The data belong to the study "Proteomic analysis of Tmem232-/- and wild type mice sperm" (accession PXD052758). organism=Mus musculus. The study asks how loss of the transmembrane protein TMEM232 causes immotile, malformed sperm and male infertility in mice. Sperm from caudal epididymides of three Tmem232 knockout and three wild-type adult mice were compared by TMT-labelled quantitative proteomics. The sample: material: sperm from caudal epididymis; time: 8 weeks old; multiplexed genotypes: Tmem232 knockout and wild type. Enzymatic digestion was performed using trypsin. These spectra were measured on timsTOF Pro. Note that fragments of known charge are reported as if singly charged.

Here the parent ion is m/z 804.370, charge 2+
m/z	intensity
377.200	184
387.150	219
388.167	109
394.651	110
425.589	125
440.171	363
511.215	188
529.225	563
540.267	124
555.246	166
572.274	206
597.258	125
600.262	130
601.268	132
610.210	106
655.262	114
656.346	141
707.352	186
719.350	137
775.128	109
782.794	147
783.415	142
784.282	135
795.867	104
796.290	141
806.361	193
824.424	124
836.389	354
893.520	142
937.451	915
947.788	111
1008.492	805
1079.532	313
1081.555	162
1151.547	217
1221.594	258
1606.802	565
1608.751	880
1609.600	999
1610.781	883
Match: EEGAAAAATEGTTATEK, 0.90
PTMs: none | Theoretical neutral mass: 1606.7322 Da | Intensity explained: 42% | Backbone bonds with an ion: 7 of 16 | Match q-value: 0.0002 | From protein: SWI/SNF-related matrix-associated actin-dependent regulator of chromatin subfamily A member 1 (Smarca1, Q6PGB8) | Taxon: Mus musculus | Stretches of unproven order: E1-A4, G11-A14, T15-K17
Peak identities:
mz,ion
937.451,y9+
1008.492,y10+
529.225,b6+
440.171,b5-H2O+
836.389,y8+
1079.532,y11+
1221.594,y13+
387.150,b4+
511.215,b6-H2O+
707.352,y7+
377.200,y3+
600.262,b7+
540.267,y11++
795.867,prec-NH3++